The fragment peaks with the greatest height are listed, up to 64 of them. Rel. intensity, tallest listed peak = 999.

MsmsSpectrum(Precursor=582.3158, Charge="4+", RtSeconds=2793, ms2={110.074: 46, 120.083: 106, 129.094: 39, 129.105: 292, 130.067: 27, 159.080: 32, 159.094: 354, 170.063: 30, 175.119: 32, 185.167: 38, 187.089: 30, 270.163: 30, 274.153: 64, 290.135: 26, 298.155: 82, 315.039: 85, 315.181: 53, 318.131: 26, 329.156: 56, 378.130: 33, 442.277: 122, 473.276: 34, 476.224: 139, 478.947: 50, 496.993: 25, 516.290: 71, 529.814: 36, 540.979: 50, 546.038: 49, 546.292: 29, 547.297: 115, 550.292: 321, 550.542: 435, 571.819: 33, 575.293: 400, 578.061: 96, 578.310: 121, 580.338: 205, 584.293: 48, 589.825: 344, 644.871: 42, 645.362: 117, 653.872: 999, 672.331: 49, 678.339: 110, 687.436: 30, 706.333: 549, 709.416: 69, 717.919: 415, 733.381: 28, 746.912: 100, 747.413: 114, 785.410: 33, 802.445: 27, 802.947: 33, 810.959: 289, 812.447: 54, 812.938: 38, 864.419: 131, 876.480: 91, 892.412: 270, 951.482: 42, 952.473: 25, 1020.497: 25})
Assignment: GRDFVMWKFTQSRWVVRK
Probability correct: 99%
Molecular formula: C108H164N32O24S | Calculated monoisotopic mass: 2325.2317 Da | Mass error: +1.0 ppm | Share of listed intensity explained: 57% | Bond coverage: 9 of 17 | Protein: DNA-directed RNA polymerase III subunit RPC5 (POLR3E, Q9NVU0) | Position in protein: 352-369 | Organism: Homo sapiens | Observed mass: 2325.234 Da
Marked peaks:
y10++ 653.872
b6 706.333
y11++ 717.919
b5 575.293
y12++ 810.959
b7 892.412
y9++ 580.338
b4 476.224
a7 864.419
parent-NH3++++ isotope 578.310
y10-NH3++ 645.362
a5 547.297
a6 678.339
parent-NH3++++ 578.061
y13++ 876.480
b3 329.156
internal-WK 315.181
y11+++ 478.947
y12+++ 540.979
b9++ 584.293
y10-H2O++ 644.871
y8++ 529.814
y12-NH3++ isotope 802.947
y9-NH3++ 571.819
y5 687.436
y12-NH3++ 802.445

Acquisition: In terms of species, the sample is from Homo sapiens. Peptides were produced with trypsin as the protease. Which fragmentation method? HCD.